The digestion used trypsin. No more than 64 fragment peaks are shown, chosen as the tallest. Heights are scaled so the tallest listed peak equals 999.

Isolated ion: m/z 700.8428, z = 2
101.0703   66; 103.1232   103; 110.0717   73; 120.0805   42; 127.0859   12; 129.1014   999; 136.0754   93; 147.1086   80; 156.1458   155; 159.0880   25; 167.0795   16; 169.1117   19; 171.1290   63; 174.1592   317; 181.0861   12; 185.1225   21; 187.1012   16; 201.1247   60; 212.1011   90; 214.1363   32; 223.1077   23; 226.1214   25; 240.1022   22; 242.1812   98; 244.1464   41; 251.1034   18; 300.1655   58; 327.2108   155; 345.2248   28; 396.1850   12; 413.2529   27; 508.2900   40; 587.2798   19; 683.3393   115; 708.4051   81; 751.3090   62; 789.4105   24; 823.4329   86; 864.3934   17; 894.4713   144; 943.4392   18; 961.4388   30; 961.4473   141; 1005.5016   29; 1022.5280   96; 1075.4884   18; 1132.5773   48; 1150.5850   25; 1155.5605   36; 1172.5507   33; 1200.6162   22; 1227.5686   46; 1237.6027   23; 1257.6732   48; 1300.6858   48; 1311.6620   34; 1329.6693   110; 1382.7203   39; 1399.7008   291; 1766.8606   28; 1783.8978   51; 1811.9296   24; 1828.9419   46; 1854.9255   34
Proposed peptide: YSQQADSLYGLR (confidence 99%)
Elemental formula: C61H93N17O21
Share of listed intensity explained: 17%
Bond coverage: 7 of 11
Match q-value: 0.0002
Observed mass: 1399.671 Da
Residues the ladder does not order: Y1-S2, S7-L8, G10-R12
Peak identities: imm(Q) 101.0703, imm(Y) 136.0754, a2 223.1077, b2 251.1034, y3 345.2248, y4 508.2900, y6 708.4051, y7 823.4329, y8 894.4713, y9-NH3 1005.5016, y9 1022.5280, y10-H2O 1132.5773, y10 1150.5850